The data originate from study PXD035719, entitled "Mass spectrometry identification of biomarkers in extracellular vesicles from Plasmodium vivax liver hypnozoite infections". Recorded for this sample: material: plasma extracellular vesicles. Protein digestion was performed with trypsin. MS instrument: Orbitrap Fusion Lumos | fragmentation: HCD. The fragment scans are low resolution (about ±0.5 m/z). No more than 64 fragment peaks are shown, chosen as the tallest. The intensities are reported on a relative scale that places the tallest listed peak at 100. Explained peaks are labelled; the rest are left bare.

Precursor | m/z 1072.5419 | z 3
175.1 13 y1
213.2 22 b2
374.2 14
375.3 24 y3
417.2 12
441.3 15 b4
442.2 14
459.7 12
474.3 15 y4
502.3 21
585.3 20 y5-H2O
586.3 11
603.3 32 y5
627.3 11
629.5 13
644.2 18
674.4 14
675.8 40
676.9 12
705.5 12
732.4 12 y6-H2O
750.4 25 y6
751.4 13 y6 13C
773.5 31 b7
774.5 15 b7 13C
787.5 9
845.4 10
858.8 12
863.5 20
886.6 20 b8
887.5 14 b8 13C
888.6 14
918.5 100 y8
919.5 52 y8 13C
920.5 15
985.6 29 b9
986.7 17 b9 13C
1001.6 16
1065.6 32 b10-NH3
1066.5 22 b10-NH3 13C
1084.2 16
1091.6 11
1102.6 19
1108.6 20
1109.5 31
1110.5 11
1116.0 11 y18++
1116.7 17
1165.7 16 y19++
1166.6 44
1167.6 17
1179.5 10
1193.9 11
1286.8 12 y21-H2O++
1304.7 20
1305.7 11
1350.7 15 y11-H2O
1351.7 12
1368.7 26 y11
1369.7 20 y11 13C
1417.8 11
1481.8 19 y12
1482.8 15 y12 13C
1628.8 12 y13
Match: VLVEQGFIVPEM(+15.99)QTFLWTM(+31.99)PAFEVSLR, probability 50%; VLVEQGFIVPEM(+15.99)QTFLW(+31.99)TMPAFEVSLR, probability 30%; VLVEQGFIVPEMQTFLW(+31.99)TM(+15.99)PAFEVSLR, probability 5%